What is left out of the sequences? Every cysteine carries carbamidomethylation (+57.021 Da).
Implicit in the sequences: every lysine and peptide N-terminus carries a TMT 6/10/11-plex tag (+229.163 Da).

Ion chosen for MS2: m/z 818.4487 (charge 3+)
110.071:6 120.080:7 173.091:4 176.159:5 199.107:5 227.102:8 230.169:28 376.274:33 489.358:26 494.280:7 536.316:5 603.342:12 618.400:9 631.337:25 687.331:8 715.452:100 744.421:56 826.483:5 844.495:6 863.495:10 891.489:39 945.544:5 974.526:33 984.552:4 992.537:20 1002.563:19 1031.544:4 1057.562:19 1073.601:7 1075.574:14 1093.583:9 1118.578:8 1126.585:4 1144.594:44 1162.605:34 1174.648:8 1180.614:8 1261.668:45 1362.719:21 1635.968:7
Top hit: YTHLFTTSVTAGTEPELK
Confidence: confident, 99%
Modifications: only the fixed ones | Calculated monoisotopic mass: 2452.3255 Da | Intensity explained: 86% | Cleavages seen: 16 of 17 | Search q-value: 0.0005 | Protein match: Tight junction protein ZO-1 (NEMVEDRAFT_v1g242549, A7S398) | Position in protein: 383-400 | Order not shown by the fragments: Y1-T2
Fragment matches:
m/z 110.071: imm(H)
m/z 120.080: imm(F)
m/z 173.091: int. TA
m/z 199.107: int. EP-CO
m/z 227.102: int. EP
m/z 230.169: tag ion
m/z 376.274: y1
m/z 489.358: y2
m/z 494.280: b2
m/z 603.342: a3
m/z 618.400: y3
m/z 631.337: b3
m/z 715.452: y4
m/z 744.421: b4
m/z 826.483: y5-H2O
m/z 844.495: y5
m/z 863.495: a5
m/z 891.489: b5
m/z 945.544: y6
m/z 974.526: b6-H2O
m/z 984.552: y7-H2O
m/z 992.537: b6
m/z 1002.563: y7
m/z 1073.601: y8
m/z 1075.574: b7-H2O
m/z 1093.583: b7
m/z 1162.605: b8-H2O
m/z 1174.648: y9
m/z 1180.614: b8
m/z 1261.668: b9-H2O
m/z 1362.719: b10-H2O

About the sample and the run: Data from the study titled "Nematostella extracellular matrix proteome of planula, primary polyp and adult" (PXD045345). Species: Nematostella vectensis. Proteins were proteolysed with trypsin. Recorded on Q Exactive.